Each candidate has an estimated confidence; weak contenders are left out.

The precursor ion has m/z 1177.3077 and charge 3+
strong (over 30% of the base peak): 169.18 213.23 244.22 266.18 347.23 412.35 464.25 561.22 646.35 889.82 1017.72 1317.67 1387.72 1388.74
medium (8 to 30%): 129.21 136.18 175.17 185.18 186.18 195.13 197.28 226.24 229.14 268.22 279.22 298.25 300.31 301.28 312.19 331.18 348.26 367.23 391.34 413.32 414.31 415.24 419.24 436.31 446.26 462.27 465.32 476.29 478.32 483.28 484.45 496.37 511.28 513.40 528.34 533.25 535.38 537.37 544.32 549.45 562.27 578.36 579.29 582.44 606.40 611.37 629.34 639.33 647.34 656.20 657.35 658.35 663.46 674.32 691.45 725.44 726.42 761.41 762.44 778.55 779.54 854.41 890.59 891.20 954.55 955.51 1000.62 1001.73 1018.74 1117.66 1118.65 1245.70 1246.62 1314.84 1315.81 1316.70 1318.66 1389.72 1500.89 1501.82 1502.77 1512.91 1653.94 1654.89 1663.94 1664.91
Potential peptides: {"KRPEQPALATFAMPDVPPAPTPAEPAAPVVAPAPK": "fairly high"}
Modifications: none; Share of listed intensity explained: 30%; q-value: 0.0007; Protein match: Ribonuclease E (rne, P21513); Observed mass: 3528.901 Da; Order not shown by the fragments: K1-E4, P6-A9, T10-A12, M13-D15, P17-A19, P20-T21, P22-E24, P25-A27, P28-V29, P32-A33, P34-K35
Explained peaks: {"226.24": "y2-H2O", "244.22": "y2", "268.22": "b2-NH3", "298.25": "y3-NH3", "412.35": "y4", "413.32": "y4 isotope", "483.28": "y5", "496.37": "b9++", "511.28": "b4", "582.44": "y6", "639.33": "b5", "656.20": "b12++", "663.46": "y7-H2O", "778.55": "y8", "779.54": "y8 isotope", "889.82": "y19++", "1000.62": "y11-NH3 or b19-H2O++", "1017.72": "y11", "1018.74": "y11 isotope", "1314.84": "y14", "1315.81": "y14 isotope", "1512.91": "y16", "1653.94": "b15", "1654.89": "b15 isotope", "1663.94": "y18-NH3"}

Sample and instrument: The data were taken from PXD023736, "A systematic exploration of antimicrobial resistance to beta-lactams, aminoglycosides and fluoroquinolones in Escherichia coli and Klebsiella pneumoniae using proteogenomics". The sample derives from Escherichia coli. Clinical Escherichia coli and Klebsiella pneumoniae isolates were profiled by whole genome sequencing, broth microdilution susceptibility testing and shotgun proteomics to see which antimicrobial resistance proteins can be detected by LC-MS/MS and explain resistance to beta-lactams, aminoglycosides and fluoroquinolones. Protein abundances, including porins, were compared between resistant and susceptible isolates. Sample conditions: material: cell pellet; medium: Mueller-Hinton II broth; time: overnight culture. The sample was digested using trypsin. The mass spectrometer used was Orbitrap Fusion Lumos, with HCD as the fragmentation method. Fragments were measured at unit resolution, so match them within 0.5 m/z.